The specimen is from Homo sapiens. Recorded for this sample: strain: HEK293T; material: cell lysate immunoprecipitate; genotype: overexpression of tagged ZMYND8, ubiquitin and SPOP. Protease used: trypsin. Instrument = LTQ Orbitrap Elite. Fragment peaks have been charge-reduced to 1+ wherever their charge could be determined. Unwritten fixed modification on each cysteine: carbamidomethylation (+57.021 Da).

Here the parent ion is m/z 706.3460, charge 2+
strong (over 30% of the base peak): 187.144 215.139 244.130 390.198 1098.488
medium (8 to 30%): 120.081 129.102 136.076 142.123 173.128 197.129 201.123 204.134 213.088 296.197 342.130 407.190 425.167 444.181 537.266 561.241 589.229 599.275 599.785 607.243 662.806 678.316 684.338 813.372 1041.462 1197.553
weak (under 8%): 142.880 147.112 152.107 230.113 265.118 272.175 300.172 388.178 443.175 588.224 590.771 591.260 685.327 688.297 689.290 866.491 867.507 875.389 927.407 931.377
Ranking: {"LTVGNNEFFGEGK": 0.99}
Modified residues: none; Elemental formula: C63H94N16O21; Calculated mass: 1410.6779 Da; Precursor error: -0.4 ppm; Intensity explained: 60%; Backbone bonds with an ion: 10 of 12; Source protein: Double-stranded RNA-binding protein Staufen homolog 2 (STAU2, Q9NUL3); Taxon: Homo sapiens
Peak assignments: F immonium at 120.081; y1-H2O at 129.102; y1 at 147.112; int(TV-CO) at 173.128; a2 at 187.144; b2-H2O at 197.129; int(TV) at 201.123; y2 at 204.134; b2 at 215.139; b3-H2O at 296.197; y4 at 390.198; y7++ at 407.190; y5 at 537.266; y11-NH3++ at 590.771; y11++ at 599.275; y6 at 684.338; y7 at 813.372; y8 at 927.407; y9 at 1041.462; y10 at 1098.488; y11 at 1197.553